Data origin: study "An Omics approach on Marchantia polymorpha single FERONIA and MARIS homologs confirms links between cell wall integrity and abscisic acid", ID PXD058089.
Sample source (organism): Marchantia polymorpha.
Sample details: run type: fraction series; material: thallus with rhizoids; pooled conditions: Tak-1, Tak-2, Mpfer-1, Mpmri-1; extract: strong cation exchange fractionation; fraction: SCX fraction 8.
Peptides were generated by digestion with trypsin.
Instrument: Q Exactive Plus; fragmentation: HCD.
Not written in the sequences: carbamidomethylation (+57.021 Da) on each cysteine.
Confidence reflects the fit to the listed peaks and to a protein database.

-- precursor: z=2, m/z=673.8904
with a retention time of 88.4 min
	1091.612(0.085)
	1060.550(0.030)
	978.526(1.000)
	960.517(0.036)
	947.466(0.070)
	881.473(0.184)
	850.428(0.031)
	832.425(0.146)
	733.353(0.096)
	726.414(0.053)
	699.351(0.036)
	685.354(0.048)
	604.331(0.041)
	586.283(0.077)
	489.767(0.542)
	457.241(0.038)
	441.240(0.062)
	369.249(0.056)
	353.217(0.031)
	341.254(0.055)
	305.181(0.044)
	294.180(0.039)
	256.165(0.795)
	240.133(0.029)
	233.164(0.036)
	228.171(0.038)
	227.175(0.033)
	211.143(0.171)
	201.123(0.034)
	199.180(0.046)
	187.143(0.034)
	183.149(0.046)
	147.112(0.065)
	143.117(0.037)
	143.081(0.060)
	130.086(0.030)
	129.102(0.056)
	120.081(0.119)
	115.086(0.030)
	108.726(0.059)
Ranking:
1. AAILPPVYEFVK - 99%
Precursor error: +1.2 ppm; Backbone bonds with an ion: 6 of 11; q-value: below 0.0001; Observed mass: 1345.766 Da; Residues whose order the peaks leave open: P6-V7, Y8-V11
Fragment matches: 115.086 = a2 | 120.081 = Imm-F | 129.102 = y1-H2O | 130.086 = y1-NH3 | 143.081 = b2 | 147.112 = y1 | 183.149 = internal LP-CO | 199.180 = internal IL-CO | 211.143 = internal LP | 227.175 = internal IL | 228.171 = a3 | 256.165 = b3 | 294.180 = internal PPV | 341.254 = a4 | 369.249 = b4 | 441.240 = y7^2 | 457.241 = internal PPVY | 489.767 = y8^2 | 586.283 = internal PPVYE | 685.354 = y5 | 733.353 = internal PPVYEF | 881.473 = y7 | 960.517 = y8-H2O | 978.526 = y8 | 1091.612 = y9